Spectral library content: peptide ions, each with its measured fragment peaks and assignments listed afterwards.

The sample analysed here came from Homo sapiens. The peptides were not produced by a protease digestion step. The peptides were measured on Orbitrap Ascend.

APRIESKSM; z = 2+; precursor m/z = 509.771
1018.539 ... 999 [precursor]
1000.536 ... 86
947.379 ... 42
887.498 ... 108
887.421 ... 16
883.379 ... 15
880.507 ... 15
869.486 ... 226 [b8]
851.472 ... 95 [b8-H2O]
850.331 ... 21
833.463 ... 90
821.469 ... 18
800.463 ... 11
786.330 ... 11
782.453 ... 359 [b7]
758.379 ... 46
728.314 ... 59
727.331 ... 14
711.415 ... 19 [int(PRIESK)]
700.320 ... 17
687.264 ... 11
671.383 ... 53
654.358 ... 95 [b6]
636.346 ... 24 [b6-H2O]
630.323 ... 20
626.365 ... 16 [a6]
567.325 ... 90 [b5]
500.733 ... 12
500.277 ... 33
462.768 ... 12
452.217 ... 12 [y4]
451.746 ... 10
421.249 ... 14
382.724 ... 17 [b7-H2O 2+]
274.140 ... 57
243.134 ... 18
237.091 ... 102 [y2]
219.080 ... 18 [y2-H2O]
216.134 ... 25
190.053 ... 12
185.092 ... 11
171.113 ... 11
150.058 ... 31 [y1]
143.081 ... 11
129.102 ... 75
110.071 ... 15
Confidence in the match: 0.99

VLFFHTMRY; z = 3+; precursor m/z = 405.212
1114.548 ... 105 [y8]
1028.620 ... 75
1018.558 ... 42
1001.480 ... 228
990.568 ... 126
983.491 ... 227
955.494 ... 302
941.777 ... 21
891.493 ... 148
854.399 ... 573 [y6]
836.391 ... 124 [y6-H2O]
772.419 ... 45
707.330 ... 999 [y5]
691.337 ... 28
689.323 ... 499 [y5-H2O]
680.447 ... 49
580.258 ... 48
570.271 ... 452 [y4]
567.365 ... 22
544.266 ... 150
541.785 ... 31
527.785 ... 59
526.255 ... 21 [int(HTMR)]
501.739 ... 20
483.721 ... 23
470.738 ... 21
469.221 ... 95 [y3]
460.249 ... 39
456.242 ... 25
446.753 ... 21
432.204 ... 58 [int(FFH)]
428.204 ... 20
414.192 ... 23
410.698 ... 20
407.209 ... 50
387.180 ... 40
387.144 ... 48
369.172 ... 25
352.182 ... 20
345.138 ... 25
321.156 ... 25 [y2-NH3]
306.159 ... 22
285.135 ... 82 [int(FH)]
285.099 ... 21
267.149 ... 165
261.160 ... 61 [int(LF)]
239.114 ... 26 [int(HT)]
233.165 ... 130 [int(LF-CO)]
213.160 ... 22 [b2]
185.165 ... 194 [a2]
182.082 ... 31 [y1]
175.087 ... 28
165.055 ... 35
157.134 ... 51
136.076 ... 177 [imm. Y]
136.062 ... 35
133.086 ... 55
132.102 ... 40
129.102 ... 32
120.081 ... 376 [imm. F]
119.049 ... 28
114.092 ... 21
111.044 ... 22
110.071 ... 121 [imm. H]
Confidence in the match: 0.99

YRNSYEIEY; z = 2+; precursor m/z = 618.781
1236.630 ... 48
1207.719 ... 24
1055.481 ... 611 [b8]
1037.466 ... 16 [b8-H2O]
1027.484 ... 140 [a8]
942.399 ... 94
926.438 ... 593 [b7]
898.443 ... 109 [a7]
890.410 ... 11
813.354 ... 999 [b6]
796.332 ... 21 [b6-NH3]
795.339 ... 16 [b6-H2O]
785.357 ... 91 [a6]
763.376 ... 14
738.422 ... 12
684.310 ... 104 [b5]
656.315 ... 40 [a5]
650.287 ... 13
601.308 ... 13
592.271 ... 14
528.244 ... 16 [b8 2+]
521.249 ... 18 [b4]
514.247 ... 13
475.794 ... 17
463.722 ... 19 [b7 2+]
449.726 ... 18
440.721 ... 10
344.182 ... 11
328.661 ... 20
320.173 ... 12 [b2]
311.124 ... 15 [y2]
303.145 ... 15 [b2-NH3]
293.114 ... 349 [y2-H2O]
247.108 ... 121
243.134 ... 54 [int(EI)]
229.154 ... 11
223.108 ... 15
215.140 ... 48 [int(EI-CO)]
197.129 ... 16
182.081 ... 215 [y1]
165.055 ... 133
147.044 ... 17
136.076 ... 208 [imm. Y]
133.086 ... 25
129.102 ... 11
123.044 ... 22
120.081 ... 20
119.049 ... 21
Confidence in the match: 0.99

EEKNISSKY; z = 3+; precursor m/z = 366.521
1060.515 ... 34
1009.438 ... 20
884.452 ... 38
666.310 ... 43
638.315 ... 16
596.304 ... 76 [b5-H2O]
579.277 ... 45
568.309 ... 43
551.282 ... 285
533.274 ... 85
501.230 ... 58 [b4]
500.247 ... 39
484.242 ... 316 [y4]
483.220 ... 469 [b4-H2O]
466.227 ... 21 [y4-H2O]
466.190 ... 100
465.210 ... 167
455.225 ... 16
448.220 ... 15
448.183 ... 21
438.199 ... 36
431.194 ... 22
420.188 ... 19
412.220 ... 32
397.208 ... 207 [y3]
386.203 ... 23
379.198 ... 15 [y3-H2O]
379.161 ... 17
369.177 ... 155 [b3-H2O]
368.193 ... 25
351.167 ... 42
342.172 ... 16 [b6-H2O 2+]
338.806 ... 15
321.177 ... 28
310.176 ... 166 [y2]
303.166 ... 43 [int(SSK)]
294.181 ... 15
293.151 ... 33 [y2-NH3]
285.156 ... 53 [int(SSK-H2O)]
284.658 ... 32
277.166 ... 18
243.145 ... 31
241.082 ... 28 [b2-H2O]
240.135 ... 50
234.898 ... 15
234.145 ... 22
233.109 ... 21
226.119 ... 37
222.124 ... 20
216.134 ... 230
210.598 ... 20
208.108 ... 67
200.140 ... 15
199.108 ... 15 [y3 2+]
198.124 ... 68
195.077 ... 16
191.082 ... 20
187.108 ... 14
182.081 ... 24 [y1]
171.113 ... 18
165.055 ... 22
138.055 ... 22
136.076 ... 85 [imm. Y]
129.102 ... 999
Confidence in the match: 0.99

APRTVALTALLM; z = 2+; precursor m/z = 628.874
1165.565 ... 22
1148.341 ... 23
1107.688 ... 60 [b11]
1000.538 ... 25
994.605 ... 922 [b10]
966.608 ... 152 [a10]
931.360 ... 28
881.522 ... 999 [b9]
863.510 ... 368 [b9-H2O]
853.528 ... 47 [a9]
810.485 ... 246 [b8]
806.154 ... 23
792.472 ... 329 [b8-H2O]
752.119 ... 19
750.427 ... 62
721.432 ... 27
709.437 ... 74 [b7]
679.388 ... 28
638.401 ... 29 [int(PRTVAL)]
611.373 ... 515
610.360 ... 65
596.352 ... 42 [b6]
593.363 ... 244
575.350 ... 69
566.709 ... 19
553.230 ... 19
525.317 ... 35 [b5]
488.801 ... 21 [b10-H2O 2+]
483.807 ... 19
476.187 ... 28
467.180 ... 19
466.688 ... 17
462.321 ... 118
462.286 ... 48
461.309 ... 122
460.306 ... 43
453.283 ... 19
444.311 ... 154
443.298 ... 42
442.295 ... 16
427.265 ... 21
426.300 ... 59
418.258 ... 16
408.289 ... 60
387.150 ... 16
375.719 ... 17
361.221 ... 19
331.177 ... 23
327.202 ... 31
299.139 ... 26
287.149 ... 20
286.177 ... 19 [int(ALT)]
283.176 ... 34
263.142 ... 130 [y2]
239.149 ... 30
199.181 ... 28
195.123 ... 34
182.082 ... 28
177.112 ... 41
157.133 ... 16
150.058 ... 46 [y1]
136.076 ... 65
133.086 ... 115
120.081 ... 45
Confidence in the match: 0.99

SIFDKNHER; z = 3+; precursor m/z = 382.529
945.454 ... 177 [y7]
798.388 ... 24 [y6]
697.370 ... 24
678.365 ... 29
642.838 ... 22
611.363 ... 388
555.264 ... 71 [y4]
524.330 ... 144
515.929 ... 18
441.221 ... 36 [y3]
411.246 ... 167
399.697 ... 28 [y6 2+]
397.674 ... 25
391.978 ... 18
354.710 ... 21
342.182 ... 44 [y5 2+]
327.204 ... 18
322.186 ... 322
312.178 ... 89
297.181 ... 31
293.170 ... 22
283.175 ... 999
280.176 ... 435
274.858 ... 32
242.113 ... 43
239.149 ... 78
224.103 ... 41
221.138 ... 14
208.883 ... 44
202.873 ... 27
201.124 ... 21 [b2]
197.129 ... 20
197.093 ... 17
195.123 ... 23
188.092 ... 20
185.092 ... 17
183.113 ... 17 [b2-H2O]
177.112 ... 48
175.119 ... 115 [y1]
175.097 ... 16
173.129 ... 184 [a2]
161.285 ... 12
155.082 ... 13
151.628 ... 12
144.561 ... 12
137.468 ... 12
136.076 ... 19
133.086 ... 126
129.102 ... 62
127.087 ... 98
120.081 ... 44 [imm. F]
116.070 ... 16
110.071 ... 31 [imm. H]
Confidence in the match: 0.99